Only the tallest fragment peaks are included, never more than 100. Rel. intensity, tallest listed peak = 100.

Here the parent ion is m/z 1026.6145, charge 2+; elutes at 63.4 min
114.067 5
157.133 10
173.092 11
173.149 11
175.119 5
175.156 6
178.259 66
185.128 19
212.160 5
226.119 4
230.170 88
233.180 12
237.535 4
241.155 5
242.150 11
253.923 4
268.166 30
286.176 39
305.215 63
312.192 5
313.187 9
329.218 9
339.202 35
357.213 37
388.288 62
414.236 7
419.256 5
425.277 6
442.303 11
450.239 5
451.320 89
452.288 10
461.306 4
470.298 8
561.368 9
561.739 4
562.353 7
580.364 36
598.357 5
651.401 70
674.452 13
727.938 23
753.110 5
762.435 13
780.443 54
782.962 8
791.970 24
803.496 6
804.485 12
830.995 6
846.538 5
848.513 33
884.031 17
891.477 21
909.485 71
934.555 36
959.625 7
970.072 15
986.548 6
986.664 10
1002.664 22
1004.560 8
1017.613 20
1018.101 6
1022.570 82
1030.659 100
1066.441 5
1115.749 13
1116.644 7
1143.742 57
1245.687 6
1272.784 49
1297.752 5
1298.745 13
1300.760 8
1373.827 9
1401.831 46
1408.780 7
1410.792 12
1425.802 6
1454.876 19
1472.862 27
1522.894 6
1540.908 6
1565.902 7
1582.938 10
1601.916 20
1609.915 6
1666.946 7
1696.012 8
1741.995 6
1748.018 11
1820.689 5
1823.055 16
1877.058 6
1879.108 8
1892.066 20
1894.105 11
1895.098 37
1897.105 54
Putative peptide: LATALQK[TMTpro]LEEAEK[TMTpro] (0.99)
Elemental formula: C79[13C]14H160N18[15N]4O28
Error: +1.0 ppm
Bonds covered: 12 of 12
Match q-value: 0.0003
Peak identities:
b7: 1030.66
y1: 451.32
y6: 1022.57
y5: 909.49
y3: 651.40
whole tag: 305.22
b8: 1143.74
y4: 780.44
b9: 1272.78
b10: 1401.83
b3: 286.18
b4: 357.21
y2: 580.36
y11++: 934.56
b4-H2O: 339.20
y9++: 848.51
b3-H2O: 268.17
b11: 1472.86
y8++: 791.97
y7++: 727.94
a7: 1002.66
y5-H2O: 891.48
b12: 1601.92
prec-H2O++: 1017.61
y7: 1454.88
b2: 185.13
y10++: 884.03
y12++: 970.07
a8: 1115.75
y4-H2O: 762.44
internal LQK[TMTpro]: 674.45
internal K[TMTpro]LEE: 804.49
internal LQ: 242.15
a5: 442.30
internal AT: 173.09
y8: 1582.94
a2: 157.13
b5-H2O: 452.29
internal QK[TMTpro]: 561.37
a10: 1373.83
a4: 329.22
internal ALQ: 313.19
y6-H2O: 1004.56
y8-H2O++: 782.96
y9: 1696.01
b5: 470.30
y8-NH3: 1565.90
y2-H2O: 562.35
internal TALQ: 414.24
prec-NH3++: 1018.10
internal QK[TMTpro]LE: 803.50
b6: 598.36

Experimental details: Sample organism: Mus musculus. Sample conditions: material: heart. The enzyme used for digestion was trypsin. How were the spectra acquired? On Orbitrap Fusion Lumos, using HCD.